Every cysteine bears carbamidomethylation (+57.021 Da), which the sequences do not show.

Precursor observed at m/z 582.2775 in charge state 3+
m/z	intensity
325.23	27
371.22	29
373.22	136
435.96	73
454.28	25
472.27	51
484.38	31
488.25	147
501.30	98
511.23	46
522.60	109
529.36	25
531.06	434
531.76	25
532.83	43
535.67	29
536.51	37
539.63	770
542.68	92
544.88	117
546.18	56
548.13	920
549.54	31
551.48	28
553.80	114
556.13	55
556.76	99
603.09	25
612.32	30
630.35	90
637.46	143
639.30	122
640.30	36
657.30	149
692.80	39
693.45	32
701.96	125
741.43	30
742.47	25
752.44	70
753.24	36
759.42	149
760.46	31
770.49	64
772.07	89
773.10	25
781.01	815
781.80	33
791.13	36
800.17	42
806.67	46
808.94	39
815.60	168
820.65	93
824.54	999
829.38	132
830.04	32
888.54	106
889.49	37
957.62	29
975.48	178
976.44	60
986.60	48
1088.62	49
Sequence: PSGTEGQLSEEEKPEK, probability 0.99
Modified residues: none | Share of listed intensity explained: 52% | Cleavages seen: 12 of 15 | Precursor neutral mass: 1743.811 Da | Cleavage: one end was not made by the enzyme
Identified fragments: y15^2 (824.54); y14^2 (781.01); y8 (975.48); y15-H2O^2 (815.60); b7 (657.30); y6 (759.42); y8^2 (488.25); y11^2 (637.46); y3 (373.22); y12^2 (701.96); b7-H2O (639.30); y9^2 (544.88); y7 (888.54); y4 (501.30); y5 (630.35); y14-H2O^2 (772.07); b8 (770.49); y8+i (976.44); b5 (472.27); y9 (1088.62); b10 (986.60); b6-H2O (511.23); y7+i (889.49); y6+i (760.46); y6-H2O (741.43); y5-H2O (612.32); b5-H2O (454.28); b6 (529.36)

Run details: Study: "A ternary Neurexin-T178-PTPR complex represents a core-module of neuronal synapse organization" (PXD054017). The study's record names Mus musculus and Rattus norvegicus. Experimental condition: material: brain membrane fraction; treatment: affinity purification with anti-NXPH3; method: Orbitrap Elite, CID top10. Protease: trypsin. The technique used to fragment the peptides was CID. Fragment tolerance: 0.5 m/z.